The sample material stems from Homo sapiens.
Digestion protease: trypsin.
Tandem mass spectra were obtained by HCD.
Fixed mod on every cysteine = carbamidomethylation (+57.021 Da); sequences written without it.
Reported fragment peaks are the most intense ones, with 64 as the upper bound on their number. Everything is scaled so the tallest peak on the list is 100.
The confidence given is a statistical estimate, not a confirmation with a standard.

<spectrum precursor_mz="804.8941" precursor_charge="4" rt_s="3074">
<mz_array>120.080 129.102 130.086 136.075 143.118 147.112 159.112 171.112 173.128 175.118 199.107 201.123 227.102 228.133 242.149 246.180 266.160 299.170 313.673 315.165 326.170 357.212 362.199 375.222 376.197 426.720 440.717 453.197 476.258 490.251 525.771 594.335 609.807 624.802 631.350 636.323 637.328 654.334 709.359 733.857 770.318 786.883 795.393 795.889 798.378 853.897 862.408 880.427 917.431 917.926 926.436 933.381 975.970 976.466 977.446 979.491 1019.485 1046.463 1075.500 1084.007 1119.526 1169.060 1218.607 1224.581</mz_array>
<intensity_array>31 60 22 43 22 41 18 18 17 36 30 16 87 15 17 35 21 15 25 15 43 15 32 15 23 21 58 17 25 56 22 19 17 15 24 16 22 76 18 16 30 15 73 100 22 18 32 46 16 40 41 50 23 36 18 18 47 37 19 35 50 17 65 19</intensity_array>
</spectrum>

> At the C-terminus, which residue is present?
Lysine, K.

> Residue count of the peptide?
The peptide has 28 residues.

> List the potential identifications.
HKGSPFPEVAESVQQELESYRAQEDEVK
Estimated probability: 99%
Next best: none

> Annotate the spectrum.
y_1 +K (147.112); y_2 +V (246.180); y_3 +E (375.222); y_4 +D (490.251); y_10 (1224.581); y_12^2 +LE (733.857); y_13^2 +E (798.378); y_14^2 +Q (862.408); y_15^2 +Q (926.436); y_16^2 +V (975.970); y_17^2 +S (1019.485); y_18^2 +E (1084.007); y_19^2 +A (1119.526); y_20^2 +V (1169.060); b_2 +HK (266.160); b_6 (654.334); b_7^2 +P (376.197); b_8 +E (880.427); b_8^2 (440.717); b_9 +V (979.491); b_10^2 +A (525.771); y_1-18 (129.102); y_1-17 (130.086); y_3-18 (357.212); y_14-17^2 (853.897); y_15-18^2 (917.431); y_15-17^2 (917.926); y_18-17^2 (1075.500); b_6-18 (636.323); b_12-18^2 (624.802); int VA-28 (143.118); int VA (171.112); int PE-28 (199.107); int PE (227.102); int VQ (228.133); int SVQ (315.165); int PEV (326.170); Imm-F (120.080); Imm-Y (136.075); y_16^2 isotope (976.466)